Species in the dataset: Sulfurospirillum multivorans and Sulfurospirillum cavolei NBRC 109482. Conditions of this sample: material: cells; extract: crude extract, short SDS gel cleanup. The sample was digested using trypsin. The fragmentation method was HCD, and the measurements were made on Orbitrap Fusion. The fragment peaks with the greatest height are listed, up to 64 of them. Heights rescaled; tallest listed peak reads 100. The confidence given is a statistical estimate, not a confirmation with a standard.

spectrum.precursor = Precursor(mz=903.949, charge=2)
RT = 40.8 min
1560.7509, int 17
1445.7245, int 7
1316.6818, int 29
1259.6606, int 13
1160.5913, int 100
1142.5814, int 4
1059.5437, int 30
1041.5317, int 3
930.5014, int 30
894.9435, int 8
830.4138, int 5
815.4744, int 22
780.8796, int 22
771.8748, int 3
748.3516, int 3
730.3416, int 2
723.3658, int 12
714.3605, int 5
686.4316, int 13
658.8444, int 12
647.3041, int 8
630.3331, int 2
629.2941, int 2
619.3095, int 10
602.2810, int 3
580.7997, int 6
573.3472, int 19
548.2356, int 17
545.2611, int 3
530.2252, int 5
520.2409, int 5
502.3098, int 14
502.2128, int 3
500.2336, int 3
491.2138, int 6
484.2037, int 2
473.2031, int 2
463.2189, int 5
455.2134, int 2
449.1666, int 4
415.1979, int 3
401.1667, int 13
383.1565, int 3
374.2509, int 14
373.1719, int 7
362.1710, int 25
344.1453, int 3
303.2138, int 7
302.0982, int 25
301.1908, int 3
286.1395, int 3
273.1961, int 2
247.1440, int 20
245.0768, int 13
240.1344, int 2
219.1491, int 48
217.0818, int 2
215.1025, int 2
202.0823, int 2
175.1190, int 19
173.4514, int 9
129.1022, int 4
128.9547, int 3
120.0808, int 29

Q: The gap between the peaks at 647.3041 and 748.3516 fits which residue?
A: The spacing comes out at 101.0475. That corresponds to threonine (T), residue mass 101.0477.

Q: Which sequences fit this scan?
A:
  FVDEGVTEDELAQAKR (confidence 0.99)

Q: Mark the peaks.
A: {"1160.5913": "y(10)", "219.1491": "a(2)", "1059.5437": "y(9)", "930.5014": "y(8)", "120.0808": "imm. F", "1316.6818": "y(12)", "362.1710": "b(3)", "302.0982": "internal-DEG", "780.8796": "y(14)++", "815.4744": "y(7)", "247.1440": "b(2)", "175.1190": "y(1)", "573.3472": "y(5)", "548.2356": "b(5)", "1560.7509": "y(14)", "374.2509": "y(3)", "502.3098": "y(4)", "686.4316": "y(6)", "1259.6606": "y(11)", "401.1667": "internal-VDEG", "245.0768": "internal-DE", "658.8444": "y(12)++", "723.3658": "y(13)++", "619.3095": "a(6)", "894.9435": "precursor-H2O++", "647.3041": "b(6)", "1445.7245": "y(13)", "303.2138": "y(2)", "491.2138": "b(4)", "580.7997": "y(10)++", "830.4138": "y(15)++", "530.2252": "b(5)-H2O", "463.2189": "a(4)", "714.3605": "y(13)-H2O++", "520.2409": "a(5)", "1142.5814": "y(10)-H2O", "771.8748": "y(14)-H2O++", "1041.5317": "y(9)-H2O", "286.1395": "internal-EGV", "748.3516": "b(7)", "344.1453": "internal-VDE", "473.2031": "b(4)-H2O", "215.1025": "internal-VD", "217.0818": "internal-DE-CO", "630.3331": "y(11)++", "629.2941": "b(6)-H2O", "730.3416": "b(7)-H2O"}

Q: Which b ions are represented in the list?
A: b2, b3, b4, b5, b6 and b7.

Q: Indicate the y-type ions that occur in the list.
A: y1, y2, y3, y4, y5, y6, y7, y8, y9, y10, y11, y12, y13, y14 and y15.

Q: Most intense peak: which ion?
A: Peak m/z 1160.5913 -> y(10): the last 10 residues (TEDELAQAKR), charge 1+.

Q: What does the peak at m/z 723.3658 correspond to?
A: m/z 723.3658: y(13)++, the last 13 residues (EGVTEDELAQAKR), charge 2+.